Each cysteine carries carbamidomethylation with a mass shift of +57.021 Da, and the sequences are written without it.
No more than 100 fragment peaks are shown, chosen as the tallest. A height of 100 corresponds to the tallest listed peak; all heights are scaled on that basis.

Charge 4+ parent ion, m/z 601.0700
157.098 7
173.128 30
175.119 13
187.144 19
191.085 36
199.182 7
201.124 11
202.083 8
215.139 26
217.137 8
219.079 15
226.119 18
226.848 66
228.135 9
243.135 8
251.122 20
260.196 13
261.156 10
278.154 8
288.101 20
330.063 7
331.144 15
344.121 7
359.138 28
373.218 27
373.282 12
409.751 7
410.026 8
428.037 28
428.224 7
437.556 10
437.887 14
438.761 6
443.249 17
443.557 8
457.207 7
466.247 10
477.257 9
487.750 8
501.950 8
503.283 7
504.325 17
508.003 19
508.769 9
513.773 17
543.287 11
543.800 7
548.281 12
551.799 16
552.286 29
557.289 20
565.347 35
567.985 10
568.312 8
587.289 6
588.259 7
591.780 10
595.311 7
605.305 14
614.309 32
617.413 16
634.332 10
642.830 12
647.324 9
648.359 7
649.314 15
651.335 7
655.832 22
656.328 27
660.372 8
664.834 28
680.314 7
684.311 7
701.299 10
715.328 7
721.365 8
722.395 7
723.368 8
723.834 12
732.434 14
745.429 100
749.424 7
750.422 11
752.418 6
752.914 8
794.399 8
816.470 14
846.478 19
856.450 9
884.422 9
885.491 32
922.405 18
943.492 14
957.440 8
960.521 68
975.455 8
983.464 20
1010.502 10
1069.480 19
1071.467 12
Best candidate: KSIVHPSYNSNTLNNDIMLIK
Confidence: almost certain
Lower-ranked matches: none
Modified residues: none | Calculated monoisotopic mass: 2400.2471 Da | Error: +1.6 ppm | Share of listed intensity explained: 29% | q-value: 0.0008 | Source protein: Serine protease 1 (PRSS1, P00760) | Position in protein: 92-112 | Cleavage: one end was not made by the enzyme | Order not shown by the fragments: K1-H5, P6-S7, Y8-N9, I20-K21
Peaks accounted for:
960.521: y8
565.347: b5
614.309: b11(2+)
664.834: b12(2+)
656.328: b12-NH3(2+)
655.832: b12-H2O(2+)
557.289: b10(2+)
846.478: y7
187.144: y3(2+)
504.325: y4
513.773: b9(2+)
617.413: y5
605.305: b11-H2O(2+)
943.492: y8-NH3
732.434: y6
260.196: y2
373.282: y3
548.281: b10-H2O(2+)
884.422: b16-NH3(2+)
443.557: b12(3+)
344.121: internal-NND
457.207: internal-LNND
749.424: b7

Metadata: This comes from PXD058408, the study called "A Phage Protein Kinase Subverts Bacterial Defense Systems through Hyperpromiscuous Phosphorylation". The sample is from Escherichia coli. The sample: material: cells. Proteins were proteolysed with trypsin. The data were collected using HCD fragmentation.